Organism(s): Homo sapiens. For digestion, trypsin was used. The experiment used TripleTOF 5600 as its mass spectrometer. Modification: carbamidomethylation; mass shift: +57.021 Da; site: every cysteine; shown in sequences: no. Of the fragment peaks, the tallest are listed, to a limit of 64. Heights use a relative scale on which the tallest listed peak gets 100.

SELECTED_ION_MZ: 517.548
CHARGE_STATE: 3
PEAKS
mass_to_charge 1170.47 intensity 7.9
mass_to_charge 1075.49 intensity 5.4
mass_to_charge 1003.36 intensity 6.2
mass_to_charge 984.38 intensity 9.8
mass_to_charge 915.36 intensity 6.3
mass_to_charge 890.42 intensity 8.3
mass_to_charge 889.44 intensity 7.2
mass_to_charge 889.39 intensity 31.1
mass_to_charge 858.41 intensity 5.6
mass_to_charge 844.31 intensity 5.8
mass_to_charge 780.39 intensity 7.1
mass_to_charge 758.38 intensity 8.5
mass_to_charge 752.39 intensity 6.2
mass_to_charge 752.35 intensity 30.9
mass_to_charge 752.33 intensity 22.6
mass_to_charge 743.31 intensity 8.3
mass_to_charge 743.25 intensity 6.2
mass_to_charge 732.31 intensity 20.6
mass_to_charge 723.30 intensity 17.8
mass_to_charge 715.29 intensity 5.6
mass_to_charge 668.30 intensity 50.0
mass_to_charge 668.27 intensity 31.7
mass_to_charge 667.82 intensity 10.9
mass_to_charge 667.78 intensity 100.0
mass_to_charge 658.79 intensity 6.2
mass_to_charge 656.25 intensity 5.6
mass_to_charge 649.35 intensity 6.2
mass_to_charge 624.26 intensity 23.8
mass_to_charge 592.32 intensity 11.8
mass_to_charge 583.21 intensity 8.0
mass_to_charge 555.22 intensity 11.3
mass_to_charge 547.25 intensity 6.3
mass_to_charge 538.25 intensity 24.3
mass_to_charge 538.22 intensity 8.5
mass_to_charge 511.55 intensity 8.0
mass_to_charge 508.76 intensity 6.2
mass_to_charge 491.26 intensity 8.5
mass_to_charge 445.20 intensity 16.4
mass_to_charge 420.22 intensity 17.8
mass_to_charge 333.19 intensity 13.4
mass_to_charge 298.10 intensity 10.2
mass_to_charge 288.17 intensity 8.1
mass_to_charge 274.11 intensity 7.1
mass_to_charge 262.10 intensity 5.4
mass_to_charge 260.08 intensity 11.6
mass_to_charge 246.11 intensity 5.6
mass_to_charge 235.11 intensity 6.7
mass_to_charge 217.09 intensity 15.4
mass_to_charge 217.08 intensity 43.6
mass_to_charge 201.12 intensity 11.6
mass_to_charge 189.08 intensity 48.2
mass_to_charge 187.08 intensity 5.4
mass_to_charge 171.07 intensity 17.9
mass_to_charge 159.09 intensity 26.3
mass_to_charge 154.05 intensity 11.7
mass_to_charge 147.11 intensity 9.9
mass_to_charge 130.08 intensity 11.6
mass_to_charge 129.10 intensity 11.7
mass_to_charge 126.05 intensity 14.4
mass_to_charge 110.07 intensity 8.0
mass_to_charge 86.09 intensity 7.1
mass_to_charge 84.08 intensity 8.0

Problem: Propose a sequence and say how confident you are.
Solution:
1) SESGDWHCTASWK 0.99

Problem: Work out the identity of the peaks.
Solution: 333.19 -> y_2, 420.22 -> y_3, 491.26 -> y_4, 752.33 -> y_6, 889.39 -> y_7, 445.20 -> y_7++, 1075.49 -> y_8, 538.25 -> y_8++, 624.26 -> y_10++, 667.78 -> y_11++, 732.31 -> y_12++, 129.10 -> y_1-H2O, 658.79 -> y_11-H2O++, 723.30 -> y_12-H2O++, 189.08 -> a_2, 511.55 -> parent-H2O+++, 260.08 -> int SGD, 298.10 -> int HC, 110.07 -> imm. H, 159.09 -> imm. W

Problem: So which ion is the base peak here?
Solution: Peak at m/z 667.78, assigned y_11++: the last 11 residues (SGDWHCTASWK), charge 2+.

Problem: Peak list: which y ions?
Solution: y2, y3, y4, y6, y7, y8, y10, y11 and y12.

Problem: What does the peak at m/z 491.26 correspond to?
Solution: m/z 491.26 is y_4: the last 4 residues (ASWK), charge 1+.